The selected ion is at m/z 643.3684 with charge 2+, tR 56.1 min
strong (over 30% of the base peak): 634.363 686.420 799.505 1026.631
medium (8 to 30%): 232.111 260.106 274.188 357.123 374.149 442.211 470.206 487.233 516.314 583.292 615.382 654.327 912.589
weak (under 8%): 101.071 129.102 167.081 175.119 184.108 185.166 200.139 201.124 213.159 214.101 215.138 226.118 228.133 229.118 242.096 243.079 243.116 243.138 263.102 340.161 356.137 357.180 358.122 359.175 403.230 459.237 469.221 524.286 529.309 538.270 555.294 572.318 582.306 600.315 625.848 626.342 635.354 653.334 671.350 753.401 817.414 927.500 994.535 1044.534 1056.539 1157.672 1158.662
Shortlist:
1. QMNLLAVLEVR (99%)
Modifications: none
Error: -0.1 ppm
Intensity explained: 84%
Bonds covered: 10 of 10
Observed mass: 1284.722 Da
What each peak is: 634.363: precursor-H2O 2+, 686.420: y(6), 799.505: y(7), 1026.631: y(9), 357.123: b(3)-NH3, 615.382: y(5), 470.206: b(4)-NH3, 516.314: y(4), 260.106: b(2), 912.589: y(8), 274.188: y(2), 232.111: a(2), 583.292: b(5)-NH3, 374.149: b(3), 487.233: b(4), 654.327: b(6)-NH3, 403.230: y(3), 469.221: b(4)-H2O, 242.096: b(2)-H2O, 175.119: y(1), 1157.672: y(10), 600.315: b(5), 201.124: internal EV-CO, 185.166: internal VL-CO, 243.079: b(2)-NH3, 459.237: a(4), 582.306: b(5)-H2O, 356.137: b(3)-H2O, 994.535: b(9)-H2O, 229.118: internal EV, 228.133: internal NL, 213.159: internal VL, 753.401: b(7)-NH3, 101.071: a(1), 200.139: internal NL-CO, 671.350: b(6), 359.175: internal MNL

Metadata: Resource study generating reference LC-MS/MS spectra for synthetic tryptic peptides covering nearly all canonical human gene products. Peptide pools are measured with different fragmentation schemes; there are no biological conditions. Sample details: run type: standard. The data were collected using HCD fragmentation. These are synthetic peptides, not a digest.